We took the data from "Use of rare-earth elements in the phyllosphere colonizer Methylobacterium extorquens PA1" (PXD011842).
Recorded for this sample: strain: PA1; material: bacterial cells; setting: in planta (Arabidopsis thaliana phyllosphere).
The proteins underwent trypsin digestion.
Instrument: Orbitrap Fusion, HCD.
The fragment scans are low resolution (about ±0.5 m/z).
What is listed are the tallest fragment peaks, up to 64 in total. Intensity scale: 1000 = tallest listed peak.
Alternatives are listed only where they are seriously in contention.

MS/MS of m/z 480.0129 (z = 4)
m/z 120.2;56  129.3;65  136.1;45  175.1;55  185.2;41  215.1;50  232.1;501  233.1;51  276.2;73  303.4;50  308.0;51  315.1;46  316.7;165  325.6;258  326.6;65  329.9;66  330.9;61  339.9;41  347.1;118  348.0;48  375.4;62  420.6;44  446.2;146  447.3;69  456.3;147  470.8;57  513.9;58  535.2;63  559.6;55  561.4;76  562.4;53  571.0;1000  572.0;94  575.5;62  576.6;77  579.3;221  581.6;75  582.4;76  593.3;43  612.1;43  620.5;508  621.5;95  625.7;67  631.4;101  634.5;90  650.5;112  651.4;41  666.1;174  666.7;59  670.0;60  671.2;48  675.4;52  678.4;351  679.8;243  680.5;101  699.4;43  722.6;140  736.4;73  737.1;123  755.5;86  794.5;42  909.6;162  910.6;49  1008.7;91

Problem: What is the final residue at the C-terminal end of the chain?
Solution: Arginine, symbol R.

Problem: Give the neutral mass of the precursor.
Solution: 1916.022 Da, from (m/z − 1.00728) × 4.

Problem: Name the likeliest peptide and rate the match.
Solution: GTRYTVVNDRPVLVDGR (prob. 99%)

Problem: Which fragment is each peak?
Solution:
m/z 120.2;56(none)  129.3;65(none)  136.1;45(immonium Y)  175.1;55(y1)  185.2;41(none)  215.1;50(none)  232.1;501(y2)  233.1;51(none)  276.2;73(none)  303.4;50(none)  308.0;51(none)  315.1;46(b3)  316.7;165(none)  325.6;258(none)  326.6;65(none)  329.9;66(none)  330.9;61(none)  339.9;41(none)  347.1;118(y3)  348.0;48(none)  375.4;62(none)  420.6;44(none)  446.2;146(y4)  447.3;69(none)  456.3;147(y8^2)  470.8;57(none)  513.9;58(y9^2)  535.2;63(none)  559.6;55(none)  561.4;76(none)  562.4;53(none)  571.0;1000(y10^2)  572.0;94(none)  575.5;62(none)  576.6;77(none)  579.3;221(b5)  581.6;75(none)  582.4;76(none)  593.3;43(none)  612.1;43(none)  620.5;508(y11^2)  621.5;95(none)  625.7;67(none)  631.4;101(none)  634.5;90(none)  650.5;112(none)  651.4;41(none)  666.1;174(none)  666.7;59(none)  670.0;60(y12^2)  671.2;48(none)  675.4;52(none)  678.4;351(b6)  679.8;243(b12^2)  680.5;101(none)  699.4;43(none)  722.6;140(none)  736.4;73(b13^2)  737.1;123(none)  755.5;86(y7)  794.5;42(none)  909.6;162(none)  910.6;49(none)  1008.7;91(y9-H2O)

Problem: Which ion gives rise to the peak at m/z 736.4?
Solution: The peak at m/z 736.4 comes from b13^2, that is, the first 13 residues (GTRYTVVNDRPVL), charge 2+.

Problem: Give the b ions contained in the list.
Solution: b3, b5, b6, b12 and b13.

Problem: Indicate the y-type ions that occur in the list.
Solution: y1, y2, y3, y4, y7, y8, y9, y10, y11 and y12.

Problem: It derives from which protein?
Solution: DUF1236 domain-containing protein (BK022_06895, A0A1S1P7H2), residues 113 to 129.